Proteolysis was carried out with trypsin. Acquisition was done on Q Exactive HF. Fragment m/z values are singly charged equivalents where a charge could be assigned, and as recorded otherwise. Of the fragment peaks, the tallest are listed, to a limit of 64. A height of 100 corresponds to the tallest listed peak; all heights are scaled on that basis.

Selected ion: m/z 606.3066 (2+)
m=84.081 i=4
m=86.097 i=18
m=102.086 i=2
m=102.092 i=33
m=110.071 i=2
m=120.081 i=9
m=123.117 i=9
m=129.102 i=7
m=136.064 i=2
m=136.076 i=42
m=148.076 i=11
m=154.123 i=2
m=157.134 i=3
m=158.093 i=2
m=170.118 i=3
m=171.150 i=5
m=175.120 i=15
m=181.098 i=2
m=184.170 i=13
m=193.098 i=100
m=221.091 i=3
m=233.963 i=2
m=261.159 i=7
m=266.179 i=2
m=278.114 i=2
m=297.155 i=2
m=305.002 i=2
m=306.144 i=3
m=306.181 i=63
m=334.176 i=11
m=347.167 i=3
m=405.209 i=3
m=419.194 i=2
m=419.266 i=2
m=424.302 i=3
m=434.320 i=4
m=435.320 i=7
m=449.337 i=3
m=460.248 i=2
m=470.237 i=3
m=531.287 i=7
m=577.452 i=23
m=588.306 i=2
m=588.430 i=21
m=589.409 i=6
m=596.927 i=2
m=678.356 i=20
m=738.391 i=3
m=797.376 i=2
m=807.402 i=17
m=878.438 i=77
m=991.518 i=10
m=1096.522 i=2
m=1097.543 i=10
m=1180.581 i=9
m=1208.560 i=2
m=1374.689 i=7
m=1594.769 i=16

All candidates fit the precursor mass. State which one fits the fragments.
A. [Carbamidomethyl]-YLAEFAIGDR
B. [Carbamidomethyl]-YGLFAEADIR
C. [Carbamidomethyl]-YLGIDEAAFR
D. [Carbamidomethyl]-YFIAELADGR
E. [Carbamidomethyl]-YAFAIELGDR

A. Matched ions (b and y): 11 for A, 4 for B, 6 for C, 5 for D and 5 for E.

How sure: 0.85
What each peak is: 86.097 -> imm(L/I), 120.081 -> imm(F), 136.076 -> imm(Y), 158.093 -> y1-NH3+, 175.120 -> y1+, 193.098 -> a1+, 221.091 -> b1+, 306.181 -> a2+, 334.176 -> b2+, 347.167 -> y3+, 405.209 -> b3+, 419.194 -> int. AEFA, 460.248 -> y4+, 531.287 -> y5+, 678.356 -> y6+, 807.402 -> y7+, 878.438 -> y8+, 991.518 -> y9+